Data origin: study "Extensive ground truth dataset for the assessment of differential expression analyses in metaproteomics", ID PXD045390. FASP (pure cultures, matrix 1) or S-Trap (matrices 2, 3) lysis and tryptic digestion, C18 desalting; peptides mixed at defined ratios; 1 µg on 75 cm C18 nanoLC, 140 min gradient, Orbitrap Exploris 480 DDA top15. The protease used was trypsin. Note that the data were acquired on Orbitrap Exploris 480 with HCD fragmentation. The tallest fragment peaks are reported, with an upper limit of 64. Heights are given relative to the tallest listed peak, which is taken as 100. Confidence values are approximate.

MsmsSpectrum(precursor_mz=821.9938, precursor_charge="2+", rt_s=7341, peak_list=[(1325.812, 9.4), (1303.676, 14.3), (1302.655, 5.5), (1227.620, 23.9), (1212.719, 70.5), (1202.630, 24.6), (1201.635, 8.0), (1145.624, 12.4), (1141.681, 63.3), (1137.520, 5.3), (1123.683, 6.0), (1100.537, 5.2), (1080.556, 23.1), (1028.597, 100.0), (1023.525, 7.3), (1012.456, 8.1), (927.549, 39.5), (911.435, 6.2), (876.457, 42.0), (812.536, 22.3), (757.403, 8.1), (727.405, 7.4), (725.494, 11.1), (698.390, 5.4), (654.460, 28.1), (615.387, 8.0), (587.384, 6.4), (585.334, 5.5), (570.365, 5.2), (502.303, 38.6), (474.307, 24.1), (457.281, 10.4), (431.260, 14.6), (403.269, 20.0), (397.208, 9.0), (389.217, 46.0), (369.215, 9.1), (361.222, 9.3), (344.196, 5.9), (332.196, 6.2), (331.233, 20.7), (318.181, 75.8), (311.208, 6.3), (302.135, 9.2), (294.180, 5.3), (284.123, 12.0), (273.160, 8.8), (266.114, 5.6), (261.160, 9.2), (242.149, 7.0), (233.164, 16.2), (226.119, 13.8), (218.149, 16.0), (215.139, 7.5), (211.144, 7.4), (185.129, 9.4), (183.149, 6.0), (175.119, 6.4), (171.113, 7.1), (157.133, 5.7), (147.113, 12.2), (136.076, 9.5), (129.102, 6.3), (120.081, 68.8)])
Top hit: LGFIALTDSAPLIIAK
Certainty: almost certain, 99%
Chemical formula: C78H131N17O21 | Calculated mass: 1641.9705 Da | Residues whose order the peaks leave open: L1-G2, D8-S9, P11-I13
Fragment ions:
- 1028.597: y10
- 318.181: b3
- 1212.719: y12
- 120.081: imm. F
- 1141.681: y11
- 389.217: int(GFIA)
- 927.549: y9
- 502.303: b5
- 654.460: y6
- 474.307: a5
- 331.233: y3
- 403.269: a4
- 233.164: int(FI-CO)
- 218.149: y2
- 431.260: b4
- 147.113: y1
- 725.494: y7
- 185.129: int(IA)
- 1325.812: y13
- 261.160: int(FI)
- 369.215: int(SAPL)
- 615.387: b6
- 215.139: int(LT)
- 211.144: int(PL)
- 171.113: b2
- 129.102: y1-H2O
- 332.196: int(FIA)
- 183.149: int(PL-CO)
- 157.133: int(IA-CO)
Apparently also in the isolation window: EATIFGFPLVDNYR, charge 2, m/z 821.42; its peaks: y1 175.119, b3 302.135, y7 876.457, y8 1023.525, y10 1227.620